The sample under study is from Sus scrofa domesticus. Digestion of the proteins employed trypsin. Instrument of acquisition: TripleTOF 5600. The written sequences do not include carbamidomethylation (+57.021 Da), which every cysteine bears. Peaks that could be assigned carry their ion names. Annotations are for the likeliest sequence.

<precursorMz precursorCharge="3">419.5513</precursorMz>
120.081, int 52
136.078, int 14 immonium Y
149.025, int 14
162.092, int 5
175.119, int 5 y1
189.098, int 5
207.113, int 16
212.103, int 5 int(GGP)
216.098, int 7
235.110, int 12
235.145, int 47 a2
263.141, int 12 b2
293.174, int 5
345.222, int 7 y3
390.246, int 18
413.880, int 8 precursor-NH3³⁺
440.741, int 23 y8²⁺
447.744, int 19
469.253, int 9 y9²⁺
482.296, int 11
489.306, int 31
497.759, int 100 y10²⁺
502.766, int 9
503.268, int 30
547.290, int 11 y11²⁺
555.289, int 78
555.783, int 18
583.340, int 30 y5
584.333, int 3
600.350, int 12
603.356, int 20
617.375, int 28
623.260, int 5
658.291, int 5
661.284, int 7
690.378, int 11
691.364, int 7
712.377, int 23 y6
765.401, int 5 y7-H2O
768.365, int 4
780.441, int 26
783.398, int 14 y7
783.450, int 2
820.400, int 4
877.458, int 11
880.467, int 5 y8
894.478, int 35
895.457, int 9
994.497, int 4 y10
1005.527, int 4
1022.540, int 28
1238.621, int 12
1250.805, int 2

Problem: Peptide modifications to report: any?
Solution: No reportable modification.

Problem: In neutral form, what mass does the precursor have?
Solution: 1255.632 Da, from (m/z − 1.00728) × 3.

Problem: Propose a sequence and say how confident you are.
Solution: YVGGPAETHAVR (confidence 0.99)

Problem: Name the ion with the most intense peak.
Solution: m/z 497.759 is due to y10²⁺, that is, the last 10 residues (GGPAETHAVR), charge 2+.

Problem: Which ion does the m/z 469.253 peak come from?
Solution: The signal at m/z 469.253 corresponds to y9²⁺, namely the last 9 residues (GPAETHAVR), charge 2+.

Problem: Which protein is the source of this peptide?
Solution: Tripeptidyl-peptidase 1 (TPP1, A0A4X1SI30), residues 151 to 162 (other genes whose proteins hold it: 1).